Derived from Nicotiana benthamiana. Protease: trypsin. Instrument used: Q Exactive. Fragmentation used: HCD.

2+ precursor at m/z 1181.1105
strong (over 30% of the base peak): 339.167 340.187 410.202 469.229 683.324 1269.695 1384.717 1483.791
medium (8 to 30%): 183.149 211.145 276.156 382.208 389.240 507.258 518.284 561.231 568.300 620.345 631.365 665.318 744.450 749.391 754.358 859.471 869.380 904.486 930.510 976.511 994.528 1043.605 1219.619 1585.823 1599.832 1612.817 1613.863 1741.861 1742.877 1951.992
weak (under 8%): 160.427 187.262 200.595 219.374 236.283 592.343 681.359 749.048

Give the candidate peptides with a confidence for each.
{"[-17.0265]-QLNAPLEEVDPEIADIIELEK": 0.99}

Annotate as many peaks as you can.
276.16 is y2 | 389.24 is y3 | 518.28 is y4 | 631.37 is y5 | 744.45 is y6 | 859.47 is y7 | 930.51 is y8 | 1043.61 is y9 | 1269.70 is y11 | 1384.72 is y12 | 1483.79 is y13 | 1612.82 is y14 | 1741.86 is y15 | 1951.99 is y17 | 976.51 is y17^2 | 339.17 is b3 | 410.20 is b4 | 507.26 is b5 | 620.35 is b6 | 749.39 is b7 | 382.21 is a4 | 592.34 is a6 | 183.15 is int. PL-28 | 211.15 is int. PL | 340.19 is int. PLE | 469.23 is int. PLEE | 568.30 is int. PLEEV | 683.32 is int. PLEEVD | 1742.88 is y15+i

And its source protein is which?
Serine hydroxymethyltransferase (LOC104246713, A0A1U7YG19, Nicotiana sylvestris), residues 51 to 71; the same sequence is also encoded elsewhere (other genes: 2).

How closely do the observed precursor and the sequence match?
+2.8 ppm, based on a calculated m/z of 1181.1072.